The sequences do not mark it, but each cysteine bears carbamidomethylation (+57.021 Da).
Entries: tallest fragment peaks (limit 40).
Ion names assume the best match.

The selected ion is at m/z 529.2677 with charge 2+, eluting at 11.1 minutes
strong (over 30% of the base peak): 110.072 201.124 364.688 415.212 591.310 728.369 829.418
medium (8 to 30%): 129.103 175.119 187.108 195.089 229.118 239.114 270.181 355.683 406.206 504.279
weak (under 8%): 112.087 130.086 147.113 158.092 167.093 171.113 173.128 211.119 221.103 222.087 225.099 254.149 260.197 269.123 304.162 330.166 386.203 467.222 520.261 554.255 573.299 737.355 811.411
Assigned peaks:
- 110.072: imm(H)
- 112.087: imm(R-NH3)
- 158.092: y1-NH3
- 175.119: y1
- 201.124: a2
- 211.119: internal-TH-CO
- 221.103: internal-TH-H2O
- 225.099: internal-HS
- 229.118: b2
- 239.114: internal-TH
- 304.162: y2
- 330.166: b3
- 355.683: y6-H2O^2
- 364.688: y6^2
- 386.203: y3-NH3
- 406.206: y7-H2O^2
- 415.212: y7^2
- 467.222: b4
- 504.279: y4
- 520.261: parent-H2O^2
- 554.255: b5
- 573.299: y5-H2O
- 591.310: y5
- 728.369: y6
- 811.411: y7-H2O
- 829.418: y7
Matches:
1. DITHSTVER, confident
Precursor error: +0.8 ppm
Share of listed intensity explained: 87%
Bonds covered: 6 of 8
Neutral mass: 1056.521 Da
Stretches of unproven order: D1-I2, T6-V7

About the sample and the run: The peptides come from proteins digested with trypsin. The instrument was Q Exactive HF, and the fragmentation method was HCD.